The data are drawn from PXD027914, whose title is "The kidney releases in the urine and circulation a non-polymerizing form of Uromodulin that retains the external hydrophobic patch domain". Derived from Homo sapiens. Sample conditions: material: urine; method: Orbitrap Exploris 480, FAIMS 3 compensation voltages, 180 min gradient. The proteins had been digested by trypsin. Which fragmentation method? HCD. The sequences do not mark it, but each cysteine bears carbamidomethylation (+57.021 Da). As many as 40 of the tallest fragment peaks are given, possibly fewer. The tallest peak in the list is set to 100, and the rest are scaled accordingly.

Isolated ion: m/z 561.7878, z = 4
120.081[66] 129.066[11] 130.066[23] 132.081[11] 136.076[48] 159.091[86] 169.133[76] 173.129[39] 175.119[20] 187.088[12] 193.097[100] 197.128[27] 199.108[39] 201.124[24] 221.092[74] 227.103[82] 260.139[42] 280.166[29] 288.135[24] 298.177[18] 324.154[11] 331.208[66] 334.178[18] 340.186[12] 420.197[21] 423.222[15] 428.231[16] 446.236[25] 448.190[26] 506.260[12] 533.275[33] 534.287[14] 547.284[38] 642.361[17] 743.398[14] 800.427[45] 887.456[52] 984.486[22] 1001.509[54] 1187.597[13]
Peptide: GYLPEPVTVTWNSGTLTN[-17.0265]GVR
Match confidence: 75%
Alternative assignments: none
Neutral mass: 2243.122 Da
Fragment assignments:
ion	m/z
y_1	175.119
y_3	331.208
y_4	428.231
y_6	642.361
y_7	743.398
y_8	800.427
y_9	887.456
y_10	1001.509
y_11	1187.597
b_2	221.092
b_3	334.178
y_10-17	984.486
a_2	193.097
PV-28 internal	169.133
VT-28 internal	173.129
PV internal	197.128
PE-28 internal	199.108
VT internal	201.124
PE internal	227.103
TW-28 internal	260.139
PVT-18 internal	280.166
TW internal	288.135
PVT internal	298.177
PEP internal	324.154
LPE internal	340.186
PEPV internal	423.222
Y immonium	136.076
W immonium	159.091